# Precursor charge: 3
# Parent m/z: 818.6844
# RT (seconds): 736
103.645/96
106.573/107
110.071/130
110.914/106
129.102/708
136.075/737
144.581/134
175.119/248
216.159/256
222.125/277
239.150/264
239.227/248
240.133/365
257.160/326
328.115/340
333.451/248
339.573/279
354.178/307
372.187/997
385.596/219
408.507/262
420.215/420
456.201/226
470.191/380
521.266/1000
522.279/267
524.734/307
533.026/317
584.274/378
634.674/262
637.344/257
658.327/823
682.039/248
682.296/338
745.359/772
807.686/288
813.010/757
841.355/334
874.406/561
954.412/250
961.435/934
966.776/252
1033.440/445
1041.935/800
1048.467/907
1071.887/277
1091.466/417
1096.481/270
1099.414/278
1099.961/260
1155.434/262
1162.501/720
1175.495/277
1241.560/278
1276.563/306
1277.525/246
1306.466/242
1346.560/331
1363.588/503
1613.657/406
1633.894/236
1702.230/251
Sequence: KQDPDEQSYSNNSSESHTSSAR
Match confidence: very strong
Elemental formula: C96H148N32O44 | Monoisotopic mass: 2453.0327 Da | Error: -0.5 ppm | Explained intensity: 66% | Backbone bonds with an ion: 15 of 21 | Neutral mass: 2453.031 Da
Matched peaks:
521.266 → y5
372.187 → b3
961.435 → y9
1048.467 → y10
658.327 → y6
1041.935 → y19++
745.359 → y7
813.010 → prec-NH3+++
136.075 → imm Y
1162.501 → y11
874.406 → y8
1363.588 → y13
1033.440 → y19-NH3++
420.215 → y4
1091.466 → b9
1613.657 → y15
470.191 → int. PDEQ
584.274 → b5
240.133 → b2-NH3
328.115 → int. DPD
682.296 → y13++
841.355 → b7
1346.560 → y13-NH3
257.160 → b2
354.178 → b3-H2O
524.734 → y10++
1276.563 → y12
239.150 → b2-H2O
175.119 → y1
110.071 → imm H

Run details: Sample conditions: run type: standard. Peptides were fragmented with HCD. Source: synthetic peptides.